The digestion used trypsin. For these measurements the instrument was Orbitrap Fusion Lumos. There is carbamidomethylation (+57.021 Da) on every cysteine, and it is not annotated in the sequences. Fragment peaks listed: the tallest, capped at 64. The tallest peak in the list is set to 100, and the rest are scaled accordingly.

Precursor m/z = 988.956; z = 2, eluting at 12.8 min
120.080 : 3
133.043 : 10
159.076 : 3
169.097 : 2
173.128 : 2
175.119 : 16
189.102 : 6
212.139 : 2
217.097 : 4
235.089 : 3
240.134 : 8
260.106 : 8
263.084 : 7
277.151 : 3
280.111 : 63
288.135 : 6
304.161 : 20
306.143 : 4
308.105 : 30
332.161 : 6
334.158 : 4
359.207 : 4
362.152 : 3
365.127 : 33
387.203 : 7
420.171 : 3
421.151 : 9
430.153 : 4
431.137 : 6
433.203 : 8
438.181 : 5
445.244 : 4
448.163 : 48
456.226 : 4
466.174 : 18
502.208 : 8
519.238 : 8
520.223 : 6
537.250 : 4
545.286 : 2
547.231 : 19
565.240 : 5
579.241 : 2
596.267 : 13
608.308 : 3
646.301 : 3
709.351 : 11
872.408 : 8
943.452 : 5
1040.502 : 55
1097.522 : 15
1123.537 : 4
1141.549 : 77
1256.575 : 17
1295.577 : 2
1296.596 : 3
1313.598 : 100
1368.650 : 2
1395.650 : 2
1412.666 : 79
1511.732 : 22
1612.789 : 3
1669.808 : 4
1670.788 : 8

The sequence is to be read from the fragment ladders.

Precursor m/z 988.956 at 2+ works out to 1975.897 Da neutral mass.

y ladder, starting at 19.018 for water plus a proton, read from the C-terminus:
y1 175.119: +156.101 = R
y2 304.161: +129.042 = E
y3 433.203: +129.042 = E
y4 596.267: +163.064 = Y
y5 709.351: +113.084 = L/I
y6 872.408: +163.057 = Y
y7 943.452: +71.044 = A
y8 1040.502: +97.050 = P
y9 1141.549: +101.047 = T
y10 1256.575: +115.026 = D
y11 1313.598: +57.023 = G
y12 1412.666: +99.068 = V
y13 1511.732: +99.066 = V
y14 1612.789: +101.057 = T
y15 1669.808: +57.019 = G
What is left from the last y ion to MH+: 307.10 = possibly C(+57.02) + F

Series: b; read from: N-terminus; start: a proton (1.007):
b2 308.105: +307.098 = possibly C(+57.02) + F
b3 365.127: +57.022 = G
b4 466.174: +101.047 = T
b5 565.240: +99.066 = V

Reading, N- to C-terminus: {307.098}GTVVGDTPAYLYEER (unresolved stretches are given as masses). I and L are not distinguished.

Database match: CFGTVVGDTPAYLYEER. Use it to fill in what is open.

- C[+57.0215]F: calculated 307.099, observed 307.098
The peptide's calculated mass is 1975.899 Da.

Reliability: 0.99
What each peak is: y1 = 175.119, y2 = 304.161, y3 = 433.203, y4 = 596.267, y5 = 709.351, y6 = 872.408, y7 = 943.452, y8 = 1040.502, y9 = 1141.549, y10 = 1256.575, y11 = 1313.598, y12 = 1412.666, y13 = 1511.732, y14 = 1612.789, y15 = 1669.808, b2 = 308.105, b3 = 365.127, b4 = 466.174, b5 = 565.240, y4-NH3 = 579.241, y9-H2O = 1123.537, y11-H2O = 1295.577, y12-NH3 = 1395.650, b4-H2O = 448.163, b5-H2O = 547.231, b6-H2O = 646.301, a1 = 133.043, a2 = 280.111, a4 = 438.181, a5 = 537.250, internal-GT = 159.076, internal-PA = 169.097, internal-FGT-H2O = 288.135, internal-FGT = 306.143, internal-PAY = 332.161, internal-PAYL = 445.244, internal-PAYLY = 608.308, imm. F = 120.080